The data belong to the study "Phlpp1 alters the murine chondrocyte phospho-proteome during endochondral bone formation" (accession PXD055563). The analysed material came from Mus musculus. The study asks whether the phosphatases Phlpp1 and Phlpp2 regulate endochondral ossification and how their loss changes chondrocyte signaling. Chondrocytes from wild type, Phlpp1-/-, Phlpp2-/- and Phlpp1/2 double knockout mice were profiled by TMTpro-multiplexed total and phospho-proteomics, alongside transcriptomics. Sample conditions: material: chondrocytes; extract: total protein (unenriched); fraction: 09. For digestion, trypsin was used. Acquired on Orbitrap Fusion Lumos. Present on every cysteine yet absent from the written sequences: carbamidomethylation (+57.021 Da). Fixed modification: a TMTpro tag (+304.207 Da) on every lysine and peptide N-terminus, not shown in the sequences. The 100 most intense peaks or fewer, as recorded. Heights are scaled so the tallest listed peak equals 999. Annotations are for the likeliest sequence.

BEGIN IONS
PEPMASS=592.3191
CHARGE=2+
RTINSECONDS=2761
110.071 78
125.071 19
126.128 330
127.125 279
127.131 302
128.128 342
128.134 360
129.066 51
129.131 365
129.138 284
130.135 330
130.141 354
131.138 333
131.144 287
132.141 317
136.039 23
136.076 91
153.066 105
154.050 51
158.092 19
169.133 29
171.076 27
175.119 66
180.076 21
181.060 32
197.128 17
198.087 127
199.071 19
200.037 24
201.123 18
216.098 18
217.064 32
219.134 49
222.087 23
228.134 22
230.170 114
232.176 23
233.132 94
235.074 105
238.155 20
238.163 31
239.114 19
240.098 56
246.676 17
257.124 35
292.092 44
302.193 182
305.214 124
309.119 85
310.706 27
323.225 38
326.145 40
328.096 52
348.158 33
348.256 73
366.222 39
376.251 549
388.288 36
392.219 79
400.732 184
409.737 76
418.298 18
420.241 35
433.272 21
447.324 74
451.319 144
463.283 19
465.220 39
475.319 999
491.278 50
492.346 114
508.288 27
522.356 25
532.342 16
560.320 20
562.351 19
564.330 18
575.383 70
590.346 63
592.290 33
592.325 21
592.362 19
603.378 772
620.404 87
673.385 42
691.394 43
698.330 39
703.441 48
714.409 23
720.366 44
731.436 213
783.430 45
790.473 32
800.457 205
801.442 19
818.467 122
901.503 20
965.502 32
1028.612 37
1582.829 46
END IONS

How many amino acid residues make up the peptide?
It contains 8 residues.

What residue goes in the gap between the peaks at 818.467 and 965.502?
gap=147.035; residue=methionine (M) with oxidation; residue mass=147.035

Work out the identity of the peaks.
* 126.13 = tag reporter
* 127.13 = tag reporter
* 127.13 = tag reporter
* 128.13 = tag reporter
* 128.13 = tag reporter
* 129.13 = tag reporter
* 129.14 = tag reporter
* 130.14 = tag reporter
* 130.14 = tag reporter
* 131.14 = tag reporter
* 131.14 = tag reporter
* 132.14 = tag reporter
* 198.09 = int(QS-18)
* 201.12 = y2-18
* 216.10 = int(QS)
* 217.06 = int(SM[Oxidation]-18)
* 219.13 = y2
* 228.13 = int(VQ)
* 235.07 = int(SM[Oxidation])
* 257.12 = int(QQ)
* 305.21 = intact tag
* 348.16 = y3-18
* 348.26 = a1
* 376.25 = b1
* 447.32 = a2
* 475.32 = b2
* 560.32 = p-64^2
* 575.38 = a3
* 603.38 = b3
* 703.44 = a4
* 714.41 = b4-17
* 731.44 = b4
* 790.47 = a5
* 800.46 = b5-18
* 801.44 = b5-17
* 818.47 = b5
* 901.50 = b6-64
* 965.50 = b6

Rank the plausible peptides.
#1 AVQQSM[Oxidation]LS (0.99)

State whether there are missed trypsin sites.
Missed sites: 0.

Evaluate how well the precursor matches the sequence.
The calculated value is m/z 592.3192, and the resulting error is -0.2 ppm.

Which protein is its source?
Tax1-binding protein 3 (Tax1bp3, Q9DBG9), residues 117 to 124.

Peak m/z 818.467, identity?
The signal at m/z 818.467 corresponds to b5, namely the first 5 residues (AVQQS), charge 1+.